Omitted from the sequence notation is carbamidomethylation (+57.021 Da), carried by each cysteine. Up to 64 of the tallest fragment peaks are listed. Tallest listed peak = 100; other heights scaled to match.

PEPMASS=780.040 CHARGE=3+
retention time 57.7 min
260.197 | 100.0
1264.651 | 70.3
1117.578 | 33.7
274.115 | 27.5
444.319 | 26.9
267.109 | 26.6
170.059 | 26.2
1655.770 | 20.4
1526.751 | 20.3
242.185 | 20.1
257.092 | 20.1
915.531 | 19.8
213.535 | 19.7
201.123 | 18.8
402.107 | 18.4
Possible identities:
- WSNSAHEYVFSDAERDALLK | 90%
Modified residues: none
Molecular formula: C104H152N28O34
Share of listed intensity explained: 69%
Source protein: DNA gyrase subunit B (gyrB, A0AAJ5VBE1)
Precursor neutral mass: 2337.098 Da
Peak labels: 260.197: y2; 444.319: y4; 915.531: y8; 1117.578: y10; 1264.651: y11; 274.115: b2; 242.185: y2-18; 267.109: int. HE

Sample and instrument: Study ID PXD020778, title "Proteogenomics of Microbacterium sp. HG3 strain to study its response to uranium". The sample comes from Microbacterium sp. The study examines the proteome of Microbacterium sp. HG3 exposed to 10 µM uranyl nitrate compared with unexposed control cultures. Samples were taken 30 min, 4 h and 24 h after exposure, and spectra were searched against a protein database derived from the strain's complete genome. Enzyme used for proteolysis: trypsin. Tandem mass spectra were obtained on Q Exactive HF.